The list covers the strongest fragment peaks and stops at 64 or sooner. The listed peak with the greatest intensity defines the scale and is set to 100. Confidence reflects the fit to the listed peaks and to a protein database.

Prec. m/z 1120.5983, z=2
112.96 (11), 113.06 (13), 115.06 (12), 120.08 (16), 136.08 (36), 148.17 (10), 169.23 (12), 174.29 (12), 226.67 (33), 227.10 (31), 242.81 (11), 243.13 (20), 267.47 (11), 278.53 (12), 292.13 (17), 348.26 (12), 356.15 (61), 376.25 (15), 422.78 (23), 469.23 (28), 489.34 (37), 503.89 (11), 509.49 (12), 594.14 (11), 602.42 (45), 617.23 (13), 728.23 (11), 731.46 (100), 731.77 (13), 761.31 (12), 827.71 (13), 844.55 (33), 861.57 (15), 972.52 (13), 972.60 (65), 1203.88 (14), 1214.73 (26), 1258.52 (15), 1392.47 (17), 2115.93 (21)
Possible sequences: {"[+304.2071]-ALLELQLEPEELYQTF": "90%"}
PTMs: a TMTpro tag on the N-terminus; Formula: C98[13C]7H163N19[15N]2O32; Intensity explained: 61%; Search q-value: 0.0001; Species: Homo sapiens; Observed mass: 2239.182 Da; Order not shown by the fragments: L7-E8, P9-F16
Annotated peaks:
112.96 11 ?
113.06 13 ?
115.06 12 ?
120.08 16 immonium F
136.08 36 immonium Y
148.17 10 ?
169.23 12 ?
174.29 12 ?
226.67 33 ?
227.10 31 int EP
242.81 11 ?
243.13 20 int LE
267.47 11 ?
278.53 12 ?
292.13 17 int YQ
348.26 12 a1
356.15 61 int EPE
376.25 15 b1
422.78 23 ?
469.23 28 int LEPE
489.34 37 b2
503.89 11 ?
509.49 12 ?
594.14 11 ?
602.42 45 b3
617.23 13 ?
728.23 11 ?
731.46 100 b4
731.77 13 ?
761.31 12 ?
827.71 13 ?
844.55 33 b5
861.57 15 ?
972.52 13 ?
972.60 65 b6
1203.88 14 ?
1214.73 26 b8
1258.52 15 ?
1392.47 17 ?
2115.93 21 ?

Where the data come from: This one is from Homo sapiens. Conditions of this sample: strain: LNCaP; material: nuclear lysate. Proteins were subjected to digestion with trypsin. Spectra were acquired by HCD fragmentation; the instrument was Orbitrap Exploris 480.